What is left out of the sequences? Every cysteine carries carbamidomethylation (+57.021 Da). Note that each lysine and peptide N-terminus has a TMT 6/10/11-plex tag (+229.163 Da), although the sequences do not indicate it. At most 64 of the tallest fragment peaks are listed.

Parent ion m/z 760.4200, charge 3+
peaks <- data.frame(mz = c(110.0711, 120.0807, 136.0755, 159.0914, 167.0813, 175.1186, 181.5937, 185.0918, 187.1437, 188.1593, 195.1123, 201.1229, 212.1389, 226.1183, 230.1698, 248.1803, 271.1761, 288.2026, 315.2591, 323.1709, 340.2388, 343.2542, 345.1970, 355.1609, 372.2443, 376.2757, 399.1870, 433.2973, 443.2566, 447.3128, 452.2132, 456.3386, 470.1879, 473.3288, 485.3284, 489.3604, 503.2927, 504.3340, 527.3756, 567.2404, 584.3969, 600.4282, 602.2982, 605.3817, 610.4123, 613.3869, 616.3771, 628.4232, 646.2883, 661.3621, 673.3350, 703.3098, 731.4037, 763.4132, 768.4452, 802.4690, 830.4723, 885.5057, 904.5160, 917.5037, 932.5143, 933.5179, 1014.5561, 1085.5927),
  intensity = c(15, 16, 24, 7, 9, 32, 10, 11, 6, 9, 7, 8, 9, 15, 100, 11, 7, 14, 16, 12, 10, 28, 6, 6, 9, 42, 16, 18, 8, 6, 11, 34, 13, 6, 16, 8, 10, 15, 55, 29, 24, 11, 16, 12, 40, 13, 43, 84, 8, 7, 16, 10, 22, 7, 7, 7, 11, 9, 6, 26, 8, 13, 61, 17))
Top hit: ILATPPQEDAPSVDITNIR
Confidence: 99%
Elemental formula: C97[13C]4H168N25[15N]O33 | Precursor error: +0.4 ppm | Intensity explained: 64% | Bond coverage: 13 of 18 | Neutral mass: 2278.238 Da | Residues the ladder does not order: P5-D9, T16-N17
Matched peaks:
230.1698 intact tag
628.4232 b4
1014.5561 y9
527.3756 b3
616.3771 y5
610.4123 b4-H2O
456.3386 b2
175.1186 y1
567.2404 internal-PPQED
343.2542 b1
917.5037 y8
731.4037 y6
1085.5927 y10
315.2591 a1
399.1870 internal-PSVD
226.1183 internal-PQ
288.2026 y2
470.1879 internal-PQED
323.1709 internal-PPQ
830.4723 y7
185.0918 internal-PS
452.2132 internal-PPQE
600.4282 a4
503.2927 y4
167.0813 internal-PS-H2O
271.1761 y2-NH3
195.1123 internal-PP
355.1609 internal-PQE
Looks chimeric with: AALQSTTLQSLGLTGGSATIR/3 at m/z 759.10, with b2 372.2443, b3 485.3284, b4 613.3869, y7 661.3621, y10 932.5143

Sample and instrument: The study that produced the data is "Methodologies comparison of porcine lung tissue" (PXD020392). Species of origin: Sus scrofa domesticus. Sample conditions: material: lung tissue; tmt mix: control and hydrogen sulfide inhalation lung samples; fraction: fraction 4. Digested with trypsin. Instrument = Orbitrap Fusion Lumos; fragmentation = HCD.